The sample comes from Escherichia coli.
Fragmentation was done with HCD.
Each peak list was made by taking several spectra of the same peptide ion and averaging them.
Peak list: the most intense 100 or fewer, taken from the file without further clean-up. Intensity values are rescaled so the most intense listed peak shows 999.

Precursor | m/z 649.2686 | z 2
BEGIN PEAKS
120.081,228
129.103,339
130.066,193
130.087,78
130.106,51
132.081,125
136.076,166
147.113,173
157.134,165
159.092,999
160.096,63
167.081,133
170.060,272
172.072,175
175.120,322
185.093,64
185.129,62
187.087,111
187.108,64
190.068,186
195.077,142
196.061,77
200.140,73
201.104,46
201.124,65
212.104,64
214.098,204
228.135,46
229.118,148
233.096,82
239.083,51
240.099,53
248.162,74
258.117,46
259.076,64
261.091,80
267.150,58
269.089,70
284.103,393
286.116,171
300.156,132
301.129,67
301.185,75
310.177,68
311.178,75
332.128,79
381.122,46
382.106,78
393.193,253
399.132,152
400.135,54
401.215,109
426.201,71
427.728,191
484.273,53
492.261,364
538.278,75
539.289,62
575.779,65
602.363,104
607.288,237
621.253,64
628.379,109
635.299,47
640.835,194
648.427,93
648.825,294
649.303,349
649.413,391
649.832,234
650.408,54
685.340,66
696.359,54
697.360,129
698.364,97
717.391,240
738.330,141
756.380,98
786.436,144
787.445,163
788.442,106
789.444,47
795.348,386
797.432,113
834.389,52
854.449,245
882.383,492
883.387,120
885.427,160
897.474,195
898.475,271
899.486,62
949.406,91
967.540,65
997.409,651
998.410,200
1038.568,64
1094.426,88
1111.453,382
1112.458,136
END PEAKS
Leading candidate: WNDSGMDVSMR
Confidence in the match: very high
Elemental formula: C52H80N16O19S2
Calculated mass: 1296.5227 Da
Matched intensity: 36%
Cleavages seen: 9 of 10
Order taken from the database: S9-M10
Fragment ions: y1 (175.12), y3 (393.19), y4 (492.26), y5 (607.29), y6 (738.33), y7 (795.35), y8 (882.38), y9 (997.41), y10 (1111.45), b2 (301.13), y10-NH3 (1094.43), b2-NH3 (284.10), b3-NH3 (399.13), W immonium (159.09), W immonium 13C (160.10), b3-NH3 13C (400.14), y8 13C (883.39), y9 13C (998.41), y10 13C (1112.46)